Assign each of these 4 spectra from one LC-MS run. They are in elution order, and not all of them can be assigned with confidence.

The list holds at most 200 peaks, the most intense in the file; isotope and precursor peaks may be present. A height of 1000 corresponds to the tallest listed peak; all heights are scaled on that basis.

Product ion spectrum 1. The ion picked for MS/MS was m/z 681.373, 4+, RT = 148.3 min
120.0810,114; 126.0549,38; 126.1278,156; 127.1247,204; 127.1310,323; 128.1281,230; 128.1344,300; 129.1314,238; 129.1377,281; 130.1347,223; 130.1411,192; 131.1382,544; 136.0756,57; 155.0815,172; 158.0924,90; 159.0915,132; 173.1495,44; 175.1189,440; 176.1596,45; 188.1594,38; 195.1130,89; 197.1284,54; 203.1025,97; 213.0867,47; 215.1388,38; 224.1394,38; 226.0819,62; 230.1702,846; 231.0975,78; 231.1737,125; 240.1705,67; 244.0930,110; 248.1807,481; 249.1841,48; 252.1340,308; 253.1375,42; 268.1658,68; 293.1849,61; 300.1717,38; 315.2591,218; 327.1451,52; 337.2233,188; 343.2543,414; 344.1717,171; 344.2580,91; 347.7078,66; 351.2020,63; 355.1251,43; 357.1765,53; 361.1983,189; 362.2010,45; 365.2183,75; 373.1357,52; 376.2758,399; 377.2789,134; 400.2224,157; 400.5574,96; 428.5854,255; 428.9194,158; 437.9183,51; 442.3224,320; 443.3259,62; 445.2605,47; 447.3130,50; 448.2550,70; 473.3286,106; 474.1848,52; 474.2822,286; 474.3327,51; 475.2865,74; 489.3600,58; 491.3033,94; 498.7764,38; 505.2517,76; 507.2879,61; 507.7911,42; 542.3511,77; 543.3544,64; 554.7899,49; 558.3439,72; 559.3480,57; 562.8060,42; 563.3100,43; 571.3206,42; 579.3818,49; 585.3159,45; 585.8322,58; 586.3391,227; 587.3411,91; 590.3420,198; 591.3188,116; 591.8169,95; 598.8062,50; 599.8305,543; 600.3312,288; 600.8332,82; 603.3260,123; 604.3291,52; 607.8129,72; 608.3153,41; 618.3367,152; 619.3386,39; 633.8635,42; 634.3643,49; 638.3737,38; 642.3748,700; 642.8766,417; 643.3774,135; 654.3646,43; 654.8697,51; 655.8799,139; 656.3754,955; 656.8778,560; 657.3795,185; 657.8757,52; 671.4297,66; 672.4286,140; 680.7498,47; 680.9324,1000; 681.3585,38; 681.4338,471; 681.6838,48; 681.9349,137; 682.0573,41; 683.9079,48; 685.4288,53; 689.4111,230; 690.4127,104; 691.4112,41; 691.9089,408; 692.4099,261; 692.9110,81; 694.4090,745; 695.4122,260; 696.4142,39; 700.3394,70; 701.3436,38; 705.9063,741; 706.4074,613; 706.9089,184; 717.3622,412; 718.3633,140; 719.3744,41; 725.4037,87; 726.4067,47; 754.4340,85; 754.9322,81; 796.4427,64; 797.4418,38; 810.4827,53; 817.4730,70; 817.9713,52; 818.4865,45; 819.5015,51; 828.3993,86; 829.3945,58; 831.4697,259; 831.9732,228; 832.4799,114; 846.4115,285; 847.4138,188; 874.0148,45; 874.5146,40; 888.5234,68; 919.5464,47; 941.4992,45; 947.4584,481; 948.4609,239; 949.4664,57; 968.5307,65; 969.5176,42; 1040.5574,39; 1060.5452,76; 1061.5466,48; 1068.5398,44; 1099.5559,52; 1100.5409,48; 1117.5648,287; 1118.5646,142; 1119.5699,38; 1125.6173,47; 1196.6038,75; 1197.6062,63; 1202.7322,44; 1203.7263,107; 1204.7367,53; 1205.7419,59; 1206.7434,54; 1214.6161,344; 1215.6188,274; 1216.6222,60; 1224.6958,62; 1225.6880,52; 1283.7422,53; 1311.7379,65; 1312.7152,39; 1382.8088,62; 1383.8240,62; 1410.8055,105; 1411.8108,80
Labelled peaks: 175.12 is y(1) +R, 361.20 is y(2) +W, 474.28 is y(3) +L, 603.33 is y(4) +E, 717.36 is y(5) +N, 846.41 is y(6) +E, 947.46 is y(7) +T, 1060.55 is y(8) +L, 1117.56 is y(9) +G, 1214.62 is y(10) +P, 607.81 is y(10)++, 343.25 is b(1) +[TMT6plex]-I, 442.32 is b(2) +V, 579.38 is b(3) +H, 694.41 is b(4) +D, 347.71 is b(4)++, 507.29 is b(6)++ +YR, 571.32 is b(7)++ +Q, 599.83 is b(8)++ +G, 400.22 is b(8)+++, 1311.74 is b(9) +I, 656.38 is b(9)++, 437.92 is b(9)+++, 1410.81 is b(10) +V, 705.91 is b(10)++, 754.43 is b(11)++ +P, 831.47 is b(13)++ +PG, 158.09 is y(1)-NH3, 344.17 is y(2)-NH3, 585.32 is y(4)-H2O, 700.34 is y(5)-NH3, 828.40 is y(6)-H2O, 1099.56 is y(9)-H2O, 1100.54 is y(9)-NH3, 1196.60 is y(10)-H2O, 598.81 is y(10)-H2O++, 498.78 is b(6)-NH3++, 562.81 is b(7)-NH3++, 591.32 is b(8)-NH3++, 315.26 is a(1), 1283.74 is a(9), 1382.81 is a(10), 155.08 is PG internal, 195.11 is PP internal, 197.13 is VP internal, 203.10 is TE-CO internal, 213.09 is TE-H2O internal, 215.14 is LT internal, 226.08 is EN-H2O internal, 231.10 is TE internal, 244.09 is EN internal, 252.13 is PPG internal, 268.17 is PGL internal, 300.17 is LW internal, 351.20 is VPPG internal, 355.13 is ENE-H2O internal, 357.18 is NEL internal, 365.22 is PPGL internal, 373.14 is ENE internal, 474.18 is TENE internal, 505.25 is YRQG internal, 136.08 is Imm-Y, 159.09 is Imm-W, 230.17 is cleaved tag, 126.13 is reporter, 127.12 is reporter, 127.13 is reporter, 128.13 is reporter, 128.13 is reporter, 129.13 is reporter, 129.14 is reporter, 130.13 is reporter, 130.14 is reporter, 131.14 is reporter, 231.17 is cleaved tag iso1, 253.14 is PPG internal iso1, 344.26 is b(1) iso1, 362.20 is y(2) iso1, 400.56 is b(8)+++ iso1, 443.33 is b(2) iso1, 475.29 is y(3) iso1, 507.79 is b(6)++ iso1, 563.31 is b(7)-NH3++ iso1, 591.82 is b(8)-NH3++ iso1, 600.33 is b(8)++ iso1, 600.83 is b(8)++ iso2, 604.33 is y(4) iso1, 608.32 is y(10)++ iso1, 656.88 is b(9)++ iso1, 657.38 is b(9)++ iso2, 657.88 is b(9)++ iso3, 695.41 is b(4) iso1, 696.41 is b(4) iso2, 701.34 is y(5)-NH3 iso1, 706.41 is b(10)++ iso1, 706.91 is b(10)++ iso2, 718.36 is y(5) iso1, 754.93 is b(11)++ iso1, 831.97 is b(13)++ iso1, 832.48 is b(13)++ iso2, 847.41 is y(6) iso1, 948.46 is y(7) iso1, 949.47 is y(7) iso2, 1061.55 is y(8) iso1, 1118.56 is y(9) iso1, 1119.57 is y(9) iso2, 1197.61 is y(10)-H2O iso1, 1215.62 is y(10) iso1, 1216.62 is y(10) iso2, 1383.82 is a(10) iso1, 1411.81 is b(10) iso1
Likeliest peptide: [TMT6plex]-IVHDYRQGIVPPGLTENELWR isolated at M+1, probability 99%
Calculated monoisotopic mass: 2720.4601 Da; Explained intensity: 65%; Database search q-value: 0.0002; Neutral mass: 2721.463 Da (M+1 peak)

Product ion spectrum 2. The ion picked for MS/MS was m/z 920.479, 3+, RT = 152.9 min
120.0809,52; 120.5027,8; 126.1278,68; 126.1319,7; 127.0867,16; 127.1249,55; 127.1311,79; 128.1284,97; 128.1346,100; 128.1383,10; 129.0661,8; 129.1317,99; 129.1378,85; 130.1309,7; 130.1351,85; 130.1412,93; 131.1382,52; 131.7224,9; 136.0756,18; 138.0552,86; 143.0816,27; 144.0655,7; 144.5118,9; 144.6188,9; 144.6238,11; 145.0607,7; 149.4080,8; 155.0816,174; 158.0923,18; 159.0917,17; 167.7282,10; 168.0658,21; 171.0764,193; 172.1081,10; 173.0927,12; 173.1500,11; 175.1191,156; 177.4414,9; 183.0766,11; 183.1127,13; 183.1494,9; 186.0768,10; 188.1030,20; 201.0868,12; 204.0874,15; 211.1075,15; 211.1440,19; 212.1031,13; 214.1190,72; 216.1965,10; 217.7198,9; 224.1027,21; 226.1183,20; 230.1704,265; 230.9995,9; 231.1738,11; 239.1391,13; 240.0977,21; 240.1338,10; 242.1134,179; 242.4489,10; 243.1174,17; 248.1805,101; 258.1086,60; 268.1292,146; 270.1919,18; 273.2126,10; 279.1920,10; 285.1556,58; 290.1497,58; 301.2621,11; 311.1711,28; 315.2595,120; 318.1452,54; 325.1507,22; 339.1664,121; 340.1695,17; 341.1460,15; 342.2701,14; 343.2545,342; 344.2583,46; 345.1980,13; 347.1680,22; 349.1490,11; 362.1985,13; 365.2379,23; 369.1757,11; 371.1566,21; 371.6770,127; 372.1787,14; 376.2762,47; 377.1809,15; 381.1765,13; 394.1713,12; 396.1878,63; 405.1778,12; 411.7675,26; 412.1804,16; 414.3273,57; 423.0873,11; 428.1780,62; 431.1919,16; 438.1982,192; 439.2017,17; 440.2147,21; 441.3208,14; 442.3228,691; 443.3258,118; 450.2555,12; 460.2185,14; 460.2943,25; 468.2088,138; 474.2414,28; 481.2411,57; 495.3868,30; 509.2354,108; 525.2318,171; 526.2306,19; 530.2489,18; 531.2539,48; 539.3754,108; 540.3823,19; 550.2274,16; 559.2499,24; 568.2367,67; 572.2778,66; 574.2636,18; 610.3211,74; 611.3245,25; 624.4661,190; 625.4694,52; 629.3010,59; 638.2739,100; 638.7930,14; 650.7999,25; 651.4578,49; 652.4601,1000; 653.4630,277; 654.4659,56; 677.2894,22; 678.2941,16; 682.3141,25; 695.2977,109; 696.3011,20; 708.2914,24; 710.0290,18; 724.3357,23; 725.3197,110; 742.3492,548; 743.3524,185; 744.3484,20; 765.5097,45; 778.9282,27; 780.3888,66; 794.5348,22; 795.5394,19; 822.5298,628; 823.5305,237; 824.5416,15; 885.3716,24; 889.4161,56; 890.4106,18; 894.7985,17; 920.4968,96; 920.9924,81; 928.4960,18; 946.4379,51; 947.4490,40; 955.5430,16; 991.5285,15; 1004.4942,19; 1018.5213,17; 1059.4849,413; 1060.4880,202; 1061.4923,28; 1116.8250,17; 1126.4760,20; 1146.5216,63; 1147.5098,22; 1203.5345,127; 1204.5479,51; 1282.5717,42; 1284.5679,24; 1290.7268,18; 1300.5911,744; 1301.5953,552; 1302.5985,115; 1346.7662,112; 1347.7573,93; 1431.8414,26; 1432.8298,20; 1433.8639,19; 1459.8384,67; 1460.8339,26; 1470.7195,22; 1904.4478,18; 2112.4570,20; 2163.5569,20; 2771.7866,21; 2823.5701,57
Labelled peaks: 175.12 is y(1) +R, 290.15 is y(2) +D, 347.17 is y(3) +G, 572.28 is y(5) +PQ, 629.30 is y(6) +G, 742.35 is y(7) +P[Oxidation], 371.68 is y(7)++, 889.42 is y(8) +F, 946.44 is y(9) +G, 1059.48 is y(10) +P[Oxidation], 530.25 is y(10)++, 1146.52 is y(11) +S, 1203.53 is y(12) +G, 1300.59 is y(13) +P, 650.80 is y(13)++, 343.25 is b(1) +[TMT6plex]-I, 442.32 is b(2) +V, 539.38 is b(3) +P, 652.46 is b(4) +L, 765.51 is b(5) +P[Oxidation], 822.53 is b(6) +G, 1459.84 is b(13), 158.09 is y(1)-NH3, 724.34 is y(7)-H2O, 725.32 is y(7)-NH3, 1282.57 is y(13)-H2O, 315.26 is a(1), 414.33 is a(2), 624.47 is a(4), 794.53 is a(6), 1431.84 is a(13), 127.09 is GP-CO internal, 129.07 is GA internal, 143.08 is P[Oxidation]G-CO internal, 145.06 is GS internal, 155.08 is GP internal, 171.08 is P[Oxidation]G internal, 173.09 is AE-CO internal, 183.08 is AE-H2O internal, 183.11 is PP[Oxidation]-CO internal, 183.15 is PL-CO internal, 201.09 is AE internal, 211.11 is PP[Oxidation] internal, 211.14 is PL internal, 226.12 is PQ internal, 240.10 is GAE-H2O internal, 242.11 is P[Oxidation]GA internal, 258.11 is GAE internal, 268.13 is P[Oxidation]GP internal, 318.15 is P[Oxidation]GF internal, 325.15 is GPP[Oxidation]G internal, 339.17 is PP[Oxidation]GA internal, 371.16 is P[Oxidation]GAE internal, 381.18 is P[Oxidation]GPP[Oxidation] internal, 396.19 is P[Oxidation]GPQ internal, 405.18 is SP[Oxidation]GF internal, 412.18 is PGSP[Oxidation]G internal, 428.18 is P[Oxidation]GAEG internal, 431.19 is P[Oxidation]GFP[Oxidation] internal, 438.20 is P[Oxidation]GPP[Oxidation]G internal, 468.21 is PP[Oxidation]GAE internal, 509.24 is P[Oxidation]GPP[Oxidation]GA internal, 525.23 is PP[Oxidation]GAEG internal, 559.25 is PGSP[Oxidation]GF internal, 568.24 is P[Oxidation]GPQGD internal, 120.08 is Imm-F, 230.17 is cleaved tag, 126.13 is reporter, 126.13 is reporter, 127.12 is reporter, 127.13 is reporter, 128.13 is reporter, 128.13 is reporter, 128.14 is reporter, 129.13 is reporter, 129.14 is reporter, 130.13 is reporter, 130.14 is reporter, 130.14 is reporter, 131.14 is reporter, 231.17 is cleaved tag iso1, 243.12 is P[Oxidation]GA internal iso1, 340.17 is PP[Oxidation]GA internal iso1, 344.26 is b(1) iso1, 372.18 is y(7)++ iso1, 439.20 is P[Oxidation]GPP[Oxidation]G internal iso1, 443.33 is b(2) iso1, 526.23 is PP[Oxidation]GAEG internal iso1, 540.38 is b(3) iso1, 625.47 is a(4) iso1, 653.46 is b(4) iso1, 654.47 is b(4) iso2, 743.35 is y(7) iso1, 795.54 is a(6) iso1, 823.53 is b(6) iso1, 947.45 is y(9) iso1, 1060.49 is y(10) iso1, 1061.49 is y(10) iso2, 1204.55 is y(12) iso1, 1301.60 is y(13) iso1, 1302.60 is y(13) iso2, 1460.83 is b(13) iso1
Likeliest peptide: [TMT6plex]-IVPLP[Oxidation]GPP[Oxidation]GAEGLPGSP[Oxidation]GFP[Oxidation]GPQGDR, probability 75%
Neutral mass: 2758.415 Da

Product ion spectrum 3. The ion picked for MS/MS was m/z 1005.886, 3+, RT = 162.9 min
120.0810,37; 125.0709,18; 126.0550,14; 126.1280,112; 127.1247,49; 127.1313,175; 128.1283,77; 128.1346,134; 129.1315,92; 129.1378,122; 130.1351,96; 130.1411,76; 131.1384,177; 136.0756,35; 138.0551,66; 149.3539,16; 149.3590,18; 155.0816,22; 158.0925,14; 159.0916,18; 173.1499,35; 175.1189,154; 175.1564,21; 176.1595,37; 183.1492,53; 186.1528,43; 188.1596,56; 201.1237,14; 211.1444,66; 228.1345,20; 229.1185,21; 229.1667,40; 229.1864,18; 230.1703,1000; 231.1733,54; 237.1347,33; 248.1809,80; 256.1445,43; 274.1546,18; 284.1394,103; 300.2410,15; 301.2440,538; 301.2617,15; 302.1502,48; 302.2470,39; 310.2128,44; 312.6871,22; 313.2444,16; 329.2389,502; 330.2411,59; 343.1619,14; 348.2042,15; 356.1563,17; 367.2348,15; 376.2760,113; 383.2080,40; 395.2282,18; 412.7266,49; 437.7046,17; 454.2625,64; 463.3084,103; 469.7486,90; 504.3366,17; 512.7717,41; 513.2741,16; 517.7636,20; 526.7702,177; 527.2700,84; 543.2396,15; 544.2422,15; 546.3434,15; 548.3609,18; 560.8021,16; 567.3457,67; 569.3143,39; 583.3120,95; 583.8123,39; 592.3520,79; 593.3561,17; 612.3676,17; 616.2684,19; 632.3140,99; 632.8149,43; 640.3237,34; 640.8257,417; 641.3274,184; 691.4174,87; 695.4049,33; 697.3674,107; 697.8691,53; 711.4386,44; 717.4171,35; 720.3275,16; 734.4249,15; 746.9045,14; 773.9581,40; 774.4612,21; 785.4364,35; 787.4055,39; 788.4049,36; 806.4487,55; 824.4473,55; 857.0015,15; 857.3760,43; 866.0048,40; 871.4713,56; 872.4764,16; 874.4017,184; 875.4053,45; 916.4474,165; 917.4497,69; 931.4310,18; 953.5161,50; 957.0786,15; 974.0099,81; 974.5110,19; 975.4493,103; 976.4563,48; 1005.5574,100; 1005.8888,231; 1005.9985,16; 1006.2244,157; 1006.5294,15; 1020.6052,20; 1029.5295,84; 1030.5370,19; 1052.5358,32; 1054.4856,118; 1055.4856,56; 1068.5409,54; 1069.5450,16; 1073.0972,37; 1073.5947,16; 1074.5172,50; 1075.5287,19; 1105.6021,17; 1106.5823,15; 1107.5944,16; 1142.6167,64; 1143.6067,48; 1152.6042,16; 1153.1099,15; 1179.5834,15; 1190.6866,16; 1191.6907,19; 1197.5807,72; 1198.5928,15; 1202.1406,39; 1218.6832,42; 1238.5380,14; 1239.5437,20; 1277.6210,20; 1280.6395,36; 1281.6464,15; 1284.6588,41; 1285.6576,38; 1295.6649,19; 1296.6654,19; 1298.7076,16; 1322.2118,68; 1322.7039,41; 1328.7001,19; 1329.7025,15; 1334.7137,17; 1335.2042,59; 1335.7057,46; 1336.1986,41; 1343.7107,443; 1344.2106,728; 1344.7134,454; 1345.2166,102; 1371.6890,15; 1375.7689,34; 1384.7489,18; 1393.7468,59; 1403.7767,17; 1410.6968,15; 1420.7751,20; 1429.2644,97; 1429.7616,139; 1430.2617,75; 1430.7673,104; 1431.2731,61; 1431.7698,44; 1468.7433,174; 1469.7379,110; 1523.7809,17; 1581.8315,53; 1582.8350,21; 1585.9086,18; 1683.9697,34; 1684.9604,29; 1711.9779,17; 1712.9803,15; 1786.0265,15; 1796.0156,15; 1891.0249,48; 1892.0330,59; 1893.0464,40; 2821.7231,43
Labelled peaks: 175.12 is y(1) +R, 720.33 is y(6), 874.40 is y(8) +PG, 437.70 is y(8)++, 975.45 is y(9) +T, 1074.52 is y(10) +V, 1284.66 is y(12) +PL, 1371.69 is y(13) +S, 1468.74 is y(14) +P, 1581.83 is y(15) +L, 1891.02 is y(18) +PLV, 1152.60 is y(21)++ +C[Carbamidomethyl]PR, 1202.14 is y(22)++ +V, 1343.71 is y(24)++ +PW, 329.24 is b(1) +[TMT6plex]-V, 612.37 is b(3) +PW, 711.44 is b(4) +V, 871.47 is b(5) +C[Carbamidomethyl], 717.42 is b(10)++, 773.96 is b(11)++ +L, 866.00 is b(13)++ +PS, 1020.61 is b(16)++ +PLV, 1191.69 is b(20)++, 1420.78 is b(24)++, 158.09 is y(1)-NH3, 616.27 is y(5)-NH3, 857.38 is y(8)-NH3, 1334.71 is y(24)-H2O++, 1335.20 is y(24)-NH3++, 1107.59 is b(7)-NH3, 857.00 is b(13)-H2O++, 301.24 is a(1), 1005.56 is precursor+++, 310.21 is PLV internal, 343.16 is TPGS internal, 356.16 is PGSN internal, 383.21 is PWV internal, 395.23 is LPSP internal, 543.24 is PWVC[Carbamidomethyl] internal, 159.09 is Imm-W, 230.17 is cleaved tag, 126.13 is reporter, 127.12 is reporter, 127.13 is reporter, 128.13 is reporter, 128.13 is reporter, 129.13 is reporter, 129.14 is reporter, 130.14 is reporter, 130.14 is reporter, 131.14 is reporter, 231.17 is cleaved tag iso1, 302.25 is a(1) iso1, 330.24 is b(1) iso1, 544.24 is PWVC[Carbamidomethyl] internal iso1, 774.46 is b(11)++ iso1, 872.48 is b(5) iso1, 875.41 is y(8) iso1, 976.46 is y(9) iso1, 1005.89 is precursor+++ iso1, 1006.22 is precursor+++ iso2, 1075.53 is y(10) iso1, 1153.11 is y(21)++ iso1, 1285.66 is y(12) iso1, 1335.71 is y(24)-NH3++ iso1, 1336.20 is y(24)-NH3++ iso2, 1344.21 is y(24)++ iso1, 1344.71 is y(24)++ iso2, 1345.22 is y(24)++ iso3, 1469.74 is y(14) iso1, 1582.84 is y(15) iso1, 1892.03 is y(18) iso1, 1893.05 is y(18) iso2
Likeliest peptide: [TMT6plex]-VPWVC[Carbamidomethyl]PRPLVLPSPLVTPGSNSQER isolated at M+1, probability 99%
Calculated monoisotopic mass: 3013.6374 Da; Explained intensity: 56%; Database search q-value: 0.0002; Neutral mass: 3014.636 Da (M+1 peak)

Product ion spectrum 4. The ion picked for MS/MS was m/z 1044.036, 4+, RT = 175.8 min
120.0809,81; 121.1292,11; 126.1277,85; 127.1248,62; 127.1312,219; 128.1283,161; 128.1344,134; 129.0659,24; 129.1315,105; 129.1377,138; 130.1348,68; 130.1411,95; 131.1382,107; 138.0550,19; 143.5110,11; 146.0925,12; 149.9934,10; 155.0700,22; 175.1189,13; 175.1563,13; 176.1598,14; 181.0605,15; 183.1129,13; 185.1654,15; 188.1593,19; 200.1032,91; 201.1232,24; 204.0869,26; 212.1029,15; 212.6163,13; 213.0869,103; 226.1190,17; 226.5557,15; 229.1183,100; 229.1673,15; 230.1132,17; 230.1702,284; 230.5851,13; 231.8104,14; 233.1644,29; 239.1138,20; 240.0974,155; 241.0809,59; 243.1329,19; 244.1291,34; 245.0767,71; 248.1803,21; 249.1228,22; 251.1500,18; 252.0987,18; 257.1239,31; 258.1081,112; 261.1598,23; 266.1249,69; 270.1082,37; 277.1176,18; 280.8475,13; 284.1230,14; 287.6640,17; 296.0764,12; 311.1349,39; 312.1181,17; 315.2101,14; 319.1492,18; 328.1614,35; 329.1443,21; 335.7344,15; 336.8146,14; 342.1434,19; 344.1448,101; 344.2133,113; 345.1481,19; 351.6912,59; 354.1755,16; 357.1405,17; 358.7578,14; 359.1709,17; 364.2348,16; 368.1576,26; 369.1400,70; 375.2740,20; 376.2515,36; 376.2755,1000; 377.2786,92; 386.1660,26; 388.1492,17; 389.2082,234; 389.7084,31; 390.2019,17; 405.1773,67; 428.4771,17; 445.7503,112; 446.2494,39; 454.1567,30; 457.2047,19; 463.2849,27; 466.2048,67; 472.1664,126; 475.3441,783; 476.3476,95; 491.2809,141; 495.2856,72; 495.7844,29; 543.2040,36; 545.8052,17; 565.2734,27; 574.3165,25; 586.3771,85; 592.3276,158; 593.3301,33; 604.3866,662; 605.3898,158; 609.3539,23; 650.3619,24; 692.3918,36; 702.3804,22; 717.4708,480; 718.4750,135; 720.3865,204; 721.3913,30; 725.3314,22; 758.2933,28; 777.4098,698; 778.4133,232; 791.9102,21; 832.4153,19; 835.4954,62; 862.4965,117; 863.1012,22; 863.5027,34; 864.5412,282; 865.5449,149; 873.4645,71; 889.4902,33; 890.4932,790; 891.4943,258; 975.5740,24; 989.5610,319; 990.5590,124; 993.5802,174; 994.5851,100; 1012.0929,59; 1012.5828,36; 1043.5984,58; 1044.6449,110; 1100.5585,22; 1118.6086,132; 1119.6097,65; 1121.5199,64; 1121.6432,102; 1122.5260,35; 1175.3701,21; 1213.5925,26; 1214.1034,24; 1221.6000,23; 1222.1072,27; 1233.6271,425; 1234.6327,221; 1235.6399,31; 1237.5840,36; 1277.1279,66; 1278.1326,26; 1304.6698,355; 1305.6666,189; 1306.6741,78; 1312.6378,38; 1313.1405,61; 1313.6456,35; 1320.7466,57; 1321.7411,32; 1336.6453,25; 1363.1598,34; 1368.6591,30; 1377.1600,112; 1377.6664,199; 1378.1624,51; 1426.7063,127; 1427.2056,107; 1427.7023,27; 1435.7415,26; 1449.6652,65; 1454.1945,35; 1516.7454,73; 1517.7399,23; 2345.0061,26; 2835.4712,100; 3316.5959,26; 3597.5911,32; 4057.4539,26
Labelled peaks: 376.28 is y(1) +K[TMT6plex], 475.34 is y(2) +V, 604.39 is y(3) +E, 717.47 is y(4) +L, 864.54 is y(5) +F, 993.58 is y(6) +E, 1121.64 is y(7) +Q, 1320.75 is y(9) +AQ, 344.21 is b(1) +[TMT6plex]-N, 491.28 is b(2) +F, 592.33 is b(3) +T, 720.39 is b(4) +Q, 777.41 is b(5) +G, 890.49 is b(6) +L, 989.56 is b(7) +V, 1118.61 is b(8) +E, 1233.63 is b(9) +D, 1304.67 is b(10) +A, 1516.75 is b(12) +PD, 1277.13 is b(22)++, 1312.64 is b(23)++ +A, 1377.16 is b(24)++ +E, 1426.71 is b(25)++ +V, 586.38 is y(3)-H2O, 975.57 is y(6)-H2O, 574.32 is b(3)-H2O, 702.38 is b(4)-H2O, 873.46 is b(6)-NH3, 1368.66 is b(24)-NH3++, 463.28 is a(2), 692.39 is a(4), 862.50 is a(6), 200.10 is QA internal, 201.12 is VE-CO internal, 212.10 is TQ-H2O internal, 213.09 is PD internal, 229.12 is VE internal, 230.11 is TQ internal, 233.16 is FL-CO internal, 240.10 is QE-H2O internal, 243.13 is LE internal, 245.08 is ED internal, 249.12 is FT internal, 251.15 is LH internal, 257.12 is QQ internal, 258.11 is QE internal, 261.16 is FL internal, 266.12 is HQ internal, 270.11 is PDG internal, 277.12 is EF internal, 284.12 is DAP internal, 311.13 is QAE-H2O internal, 328.16 is AQQ internal, 329.14 is QAE internal, 344.14 is VED internal, 357.14 is PDGS internal, 364.23 is LLH internal, 368.16 is QQE-H2O internal, 386.17 is QQE internal, 390.20 is EFL internal, 405.18 is QEF internal, 457.20 is AQQE internal, 466.20 is HQAE internal, 472.17 is PDGSD internal, 543.20 is PDGSDA internal, 120.08 is Imm-F, 230.17 is cleaved tag, 126.13 is reporter, 127.12 is reporter, 127.13 is reporter, 128.13 is reporter, 128.13 is reporter, 129.13 is reporter, 129.14 is reporter, 130.13 is reporter, 130.14 is reporter, 131.14 is reporter, 345.15 is VED internal iso1, 377.28 is y(1) iso1, 476.35 is y(2) iso1, 593.33 is b(3) iso1, 605.39 is y(3) iso1, 718.48 is y(4) iso1, 721.39 is b(4) iso1, 778.41 is b(5) iso1, 863.50 is a(6) iso1, 865.54 is y(5) iso1, 891.49 is b(6) iso1, 990.56 is b(7) iso1, 994.59 is y(6) iso1, 1119.61 is b(8) iso1, 1234.63 is b(9) iso1, 1235.64 is b(9) iso2, 1305.67 is b(10) iso1, 1306.67 is b(10) iso2, 1313.14 is b(23)++ iso1, 1313.65 is b(23)++ iso2, 1321.74 is y(9) iso1, 1377.67 is b(24)++ iso1, 1378.16 is b(24)++ iso2, 1427.21 is b(25)++ iso1, 1427.70 is b(25)++ iso2, 1517.74 is b(12) iso1
Likeliest peptide: [TMT6plex]-NFTQGLVEDAPDGSDASQLLHQAEVAQQEFLEVK[TMT6plex] isolated at M+1, probability 99%
Calculated monoisotopic mass: 4171.1115 Da; Explained intensity: 83%; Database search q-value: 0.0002; Neutral mass: 4172.115 Da (M+1 peak)

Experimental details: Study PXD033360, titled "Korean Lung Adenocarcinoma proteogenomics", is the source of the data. In terms of species, the sample is from Homo sapiens. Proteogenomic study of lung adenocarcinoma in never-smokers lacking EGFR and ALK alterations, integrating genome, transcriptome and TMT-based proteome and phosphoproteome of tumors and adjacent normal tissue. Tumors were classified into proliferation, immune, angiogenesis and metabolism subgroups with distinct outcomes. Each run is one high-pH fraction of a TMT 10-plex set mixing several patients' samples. Recorded for this sample: material: lung tissue; clinical group: never-smoker lung adenocarcinoma without EGFR or ALK alteration; extract: tryptic peptides, high-pH reversed-phase fraction, global proteome; fraction: 3. Proteins were subjected to digestion with trypsin. Mass spectrometer Q Exactive, fragmentation HCD.